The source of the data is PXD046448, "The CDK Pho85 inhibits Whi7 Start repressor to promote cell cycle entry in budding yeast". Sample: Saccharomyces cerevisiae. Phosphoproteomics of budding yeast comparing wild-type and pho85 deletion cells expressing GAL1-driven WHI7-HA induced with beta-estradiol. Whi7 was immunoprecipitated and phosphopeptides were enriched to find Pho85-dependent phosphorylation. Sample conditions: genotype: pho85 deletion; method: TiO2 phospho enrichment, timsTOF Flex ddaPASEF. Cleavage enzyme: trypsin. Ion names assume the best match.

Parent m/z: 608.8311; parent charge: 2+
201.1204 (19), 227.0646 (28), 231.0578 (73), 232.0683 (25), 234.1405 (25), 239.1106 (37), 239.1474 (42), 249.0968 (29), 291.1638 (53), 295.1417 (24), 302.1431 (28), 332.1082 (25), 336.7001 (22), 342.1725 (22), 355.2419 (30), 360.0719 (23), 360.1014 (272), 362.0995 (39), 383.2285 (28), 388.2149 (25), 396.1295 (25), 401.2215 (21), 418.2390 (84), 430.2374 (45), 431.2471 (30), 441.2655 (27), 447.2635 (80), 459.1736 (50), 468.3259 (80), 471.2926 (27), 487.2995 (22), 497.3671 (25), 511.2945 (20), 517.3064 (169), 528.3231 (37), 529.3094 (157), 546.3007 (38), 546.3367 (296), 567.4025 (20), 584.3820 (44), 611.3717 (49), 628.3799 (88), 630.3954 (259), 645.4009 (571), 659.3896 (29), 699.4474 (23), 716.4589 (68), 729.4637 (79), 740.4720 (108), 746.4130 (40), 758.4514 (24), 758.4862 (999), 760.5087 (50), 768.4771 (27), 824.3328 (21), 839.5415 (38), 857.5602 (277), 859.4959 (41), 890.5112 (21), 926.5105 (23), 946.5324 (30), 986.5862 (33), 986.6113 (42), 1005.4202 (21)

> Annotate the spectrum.
y2+ +SK = 234.1405, y3+ +G = 291.1638, y4+ +R = 447.2635, y5+ +V = 546.3367, y6+ +V = 645.4009, y7+ +L = 758.4862, y8+ +V = 857.5602, y9+ +E = 986.6113, b2+ +DD = 231.0578, b3+ +E = 360.1014, b4+ +V = 459.1736, b8+ = 926.5105, y4-NH3+ = 430.2374, y5-H2O+ = 528.3231, y5-NH3+ = 529.3094, y6-NH3+ = 628.3799, y7-H2O+ = 740.4720, y8-H2O+ = 839.5415, a3+ = 332.1082, internal-VVR = 355.2419, internal-EVLV = 441.2655, internal-LVVR = 468.3259

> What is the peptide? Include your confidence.
DDEVLVVRGSK [99%]

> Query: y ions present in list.
y2, y3, y4, y5, y6, y7, y8 and y9.